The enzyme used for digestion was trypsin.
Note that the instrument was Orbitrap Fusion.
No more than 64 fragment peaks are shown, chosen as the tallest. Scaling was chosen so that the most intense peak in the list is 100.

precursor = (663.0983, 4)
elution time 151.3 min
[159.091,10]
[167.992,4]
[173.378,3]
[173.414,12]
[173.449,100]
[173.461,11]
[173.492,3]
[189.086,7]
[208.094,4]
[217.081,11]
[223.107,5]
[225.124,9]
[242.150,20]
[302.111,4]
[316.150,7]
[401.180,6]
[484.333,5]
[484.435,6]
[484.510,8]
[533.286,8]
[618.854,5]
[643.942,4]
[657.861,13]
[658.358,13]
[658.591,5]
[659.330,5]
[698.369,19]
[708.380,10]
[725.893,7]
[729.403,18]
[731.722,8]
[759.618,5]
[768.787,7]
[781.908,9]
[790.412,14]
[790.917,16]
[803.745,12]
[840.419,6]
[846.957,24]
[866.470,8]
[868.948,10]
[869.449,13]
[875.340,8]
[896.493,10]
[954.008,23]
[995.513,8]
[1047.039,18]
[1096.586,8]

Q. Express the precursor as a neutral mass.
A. M = (m/z − 1.00728) × 4 = 2648.364 Da.

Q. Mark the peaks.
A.
159.091 imm. W
189.086 internal SE-28
217.081 internal SE
225.124 b2-17
242.150 b2
302.111 internal WD
316.150 internal SEV
401.180 internal VWD
533.286 y4
618.854 y10(2+)
658.591 precursor-18(4+)
698.369 y17(3+)
725.893 y12(2+)
729.403 y6
781.908 y13-17(2+)
790.412 y13(2+)
790.917 y13(2+) isotope
846.957 y14(2+)
866.470 y7
896.493 y15(2+)
954.008 y16(2+)
995.513 y8
1047.039 y17(2+)
1096.586 y18(2+)

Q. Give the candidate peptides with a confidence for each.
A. LQSEVWDVLEDVIKEHPVMLNR - high, 99%